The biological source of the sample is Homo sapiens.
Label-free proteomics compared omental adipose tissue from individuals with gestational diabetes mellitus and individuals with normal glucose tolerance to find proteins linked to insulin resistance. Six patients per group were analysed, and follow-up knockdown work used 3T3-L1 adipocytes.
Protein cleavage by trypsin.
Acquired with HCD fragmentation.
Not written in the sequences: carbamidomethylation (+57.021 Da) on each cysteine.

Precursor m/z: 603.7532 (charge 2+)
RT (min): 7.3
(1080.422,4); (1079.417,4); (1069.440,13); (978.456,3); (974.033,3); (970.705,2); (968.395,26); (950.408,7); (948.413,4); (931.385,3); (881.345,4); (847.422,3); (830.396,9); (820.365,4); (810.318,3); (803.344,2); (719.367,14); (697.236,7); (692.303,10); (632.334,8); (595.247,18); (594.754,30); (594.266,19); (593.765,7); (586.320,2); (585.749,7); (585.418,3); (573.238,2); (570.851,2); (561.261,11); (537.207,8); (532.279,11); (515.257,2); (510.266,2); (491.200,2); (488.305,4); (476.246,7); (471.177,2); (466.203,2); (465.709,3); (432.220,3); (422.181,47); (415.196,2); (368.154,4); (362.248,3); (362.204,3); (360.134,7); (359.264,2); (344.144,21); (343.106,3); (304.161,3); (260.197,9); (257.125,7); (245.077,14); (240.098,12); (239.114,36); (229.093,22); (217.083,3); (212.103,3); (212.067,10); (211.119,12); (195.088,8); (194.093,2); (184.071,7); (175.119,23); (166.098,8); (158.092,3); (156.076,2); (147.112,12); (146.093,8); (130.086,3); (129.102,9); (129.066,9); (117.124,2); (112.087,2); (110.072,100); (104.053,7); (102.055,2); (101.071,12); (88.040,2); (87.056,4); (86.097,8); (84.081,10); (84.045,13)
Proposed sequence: HTSALCN(deam)SCR [almost certain, 99%]
PTMs: deamidation on N7; Theoretical neutral mass: 1205.4917 Da; Error: +0.1 ppm; Cleavages seen: 7 of 9; Species: Homo sapiens; Measured neutral mass: 1205.492 Da; Stretches of unproven order: S3-A4, S8-C9
Peak labels:
175.119,y1
422.181,y3
537.207,y4
697.236,y5
810.318,y6
968.395,y8
1069.440,y9
239.114,b2
510.266,b5
158.092,y1-NH3
211.119,a2
594.754,precursor-H2O^2+
595.247,precursor-NH3^2+
86.097,immonium L/I
110.072,immonium H
112.087,immonium R-NH3